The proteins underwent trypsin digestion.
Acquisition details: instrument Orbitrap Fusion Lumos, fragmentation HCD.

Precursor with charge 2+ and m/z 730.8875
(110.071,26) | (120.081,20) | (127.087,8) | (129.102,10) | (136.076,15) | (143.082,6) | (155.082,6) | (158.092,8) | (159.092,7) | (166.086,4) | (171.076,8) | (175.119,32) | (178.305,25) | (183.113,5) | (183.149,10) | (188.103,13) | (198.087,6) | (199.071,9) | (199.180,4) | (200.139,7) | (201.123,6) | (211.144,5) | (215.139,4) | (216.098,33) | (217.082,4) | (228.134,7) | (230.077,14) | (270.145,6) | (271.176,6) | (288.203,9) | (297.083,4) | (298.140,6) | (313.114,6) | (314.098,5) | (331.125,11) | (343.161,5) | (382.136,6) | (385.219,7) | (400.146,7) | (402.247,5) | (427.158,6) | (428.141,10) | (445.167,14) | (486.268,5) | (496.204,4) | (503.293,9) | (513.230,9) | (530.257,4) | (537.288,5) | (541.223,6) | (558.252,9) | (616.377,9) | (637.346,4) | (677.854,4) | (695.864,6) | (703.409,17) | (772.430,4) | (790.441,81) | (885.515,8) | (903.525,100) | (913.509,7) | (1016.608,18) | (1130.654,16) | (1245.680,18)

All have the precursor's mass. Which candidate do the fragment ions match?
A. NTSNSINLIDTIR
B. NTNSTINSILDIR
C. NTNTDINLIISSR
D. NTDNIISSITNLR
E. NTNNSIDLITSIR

Answer: D, NTDNIISSITNLR. Ion matches (b and y): 4 for A, 4 for B, 3 for C, 15 for D and 4 for E.

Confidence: 99%
Assigned peaks: 175.119 y1 +R, 288.203 y2 +L, 402.247 y3 +N, 503.293 y4 +T, 616.377 y5 +I, 703.409 y6 +S, 790.441 y7 +S, 903.525 y8 +I, 1016.608 y9 +I, 1130.654 y10 +N, 1245.680 y11 +D, 216.098 b2 +NT, 331.125 b3 +D, 445.167 b4 +N, 558.252 b5 +I, 158.092 y1-NH3, 271.176 y2-NH3, 385.219 y3-NH3, 486.268 y4-NH3, 772.430 y7-H2O, 885.515 y8-H2O, 198.087 b2-H2O, 199.071 b2-NH3, 313.114 b3-H2O, 314.098 b3-NH3, 427.158 b4-H2O, 428.141 b4-NH3, 541.223 b5-NH3, 188.103 a2, 530.257 a5, 183.113 int(IS-H2O), 200.139 int(NI-CO), 201.123 int(IS), 215.139 int(IT), 217.082 int(TD), 228.134 int(NI), 230.077 int(DN), 343.161 int(DNI)